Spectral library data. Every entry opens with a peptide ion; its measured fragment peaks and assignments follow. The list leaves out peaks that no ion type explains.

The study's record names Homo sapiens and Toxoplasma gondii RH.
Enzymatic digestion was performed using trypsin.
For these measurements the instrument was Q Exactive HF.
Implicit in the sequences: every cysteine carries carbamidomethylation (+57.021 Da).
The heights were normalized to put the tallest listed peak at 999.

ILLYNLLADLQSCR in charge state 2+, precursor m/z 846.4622
136.076;16 [Imm-Y]
175.119;17 [y1]
199.181;38 [a2]
200.139;10 [int. NL-CO]
227.176;62 [b2]
228.135;44 [int. NL]
242.151;12 [int. LQ]
278.114;20 [int. YN]
329.185;11 [int. LQS]
340.259;33 [b3]
341.219;25 [int. NLL]
391.198;51 [int. LYN]
422.185;21 [y3]
504.284;47 [int. LLYN]
550.239;26 [y4]
600.342;71 [b5-NH3]
617.372;33 [b5]
663.327;292 [y5]
778.352;244 [y6]
849.390;647 [y7]
962.469;999 [y8]
1075.551;512 [y9]
1189.602;732 [y10]
1352.661;625 [y11]
1465.760;425 [y12]
Confidence: 99%

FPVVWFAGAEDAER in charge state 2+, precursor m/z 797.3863
120.081;58 [Imm-F]
175.120;43 [y1]
245.129;49 [b2]
296.196;42 [int. PVV]
344.199;56 [b3]
375.198;61 [y3]
747.329;160 [y7]
818.361;258 [y8]
965.432;510 [y9]
1151.511;999 [y10]
1250.582;494 [y11]
1349.646;223 [y12]
Confidence: 90%

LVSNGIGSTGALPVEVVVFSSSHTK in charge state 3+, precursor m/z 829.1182
120.081;15 [Imm-F]
185.166;19 [a2]
197.129;16 [int. PV]
259.104;16 [int. SNG]
326.172;74 [int. PVE]
385.217;13 [y3]
425.239;45 [int. PVEV]
471.258;20 [b5]
524.306;20 [int. PVEVV]
559.286;32 [y5]
628.306;14 [y6-H2O]
646.317;128 [y6]
699.375;48 [y13-H2O(2+)]
708.377;74 [y13(2+)]
764.923;30 [y14(2+)]
775.379;50 [y7-H2O]
793.386;254 [y7]
812.415;46 [b9-NH3]
868.443;22 [b10-H2O]
874.441;43 [y8-H2O]
892.454;347 [y8]
939.497;37 [b11-H2O]
957.497;113 [b11]
991.521;320 [y9]
1052.565;90 [b12-H2O]
1070.586;149 [b12]
1090.592;235 [y10]
1219.630;237 [y11]
1318.701;50 [y12]
1397.750;113 [y13-H2O]
1415.754;999 [y13]
Confidence: 99%

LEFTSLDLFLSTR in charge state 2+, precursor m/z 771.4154
120.081;51 [Imm-F]
175.119;38 [y1]
201.124;26 [int. SL]
215.140;68 [a2]
221.129;15 [int. FT-CO]
229.119;21 [int. LD]
231.113;19 [int. FT-H2O]
233.166;18 [int. LF-CO]
243.134;100 [b2]
249.124;17 [int. FT]
261.159;18 [int. LF]
277.117;14 [int. EF]
363.200;39 [y3]
476.285;40 [y4]
623.349;69 [y5]
736.437;393 [y6]
851.470;632 [y7]
964.547;388 [y8]
1051.582;999 [y9]
1152.634;834 [y10]
1299.692;828 [y11]
Confidence: 99%

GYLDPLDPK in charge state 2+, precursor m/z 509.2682
129.103;102 [y1-H2O]
130.087;50 [y1-NH3]
136.076;219 [Imm-Y]
147.113;97 [y1]
193.098;336 [a2]
221.093;70 [b2]
226.154;69 [y2-H2O]
244.166;566 [y2]
326.172;412 [int. LDP]
359.192;66 [y3]
392.181;38 [int. YLD]
441.196;111 [int. DPLD]
569.330;999 [y5]
684.356;326 [y6]
797.436;226 [y7]
Confidence: 99%

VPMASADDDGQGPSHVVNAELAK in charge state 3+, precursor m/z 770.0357
147.113;61 [y1]
218.151;61 [y2]
645.356;133 [y6]
744.439;157 [y7]
818.901;236 [y16(2+)]
843.498;95 [y8]
876.425;617 [y17(2+)]
911.929;188 [y18(2+)]
955.452;462 [y19(2+)]
981.958;246 [y20-H2O(2+)]
990.966;999 [y20(2+)]
1056.493;607 [y21(2+)]
1164.640;376 [y11]
1221.654;370 [y12]
Confidence: 99%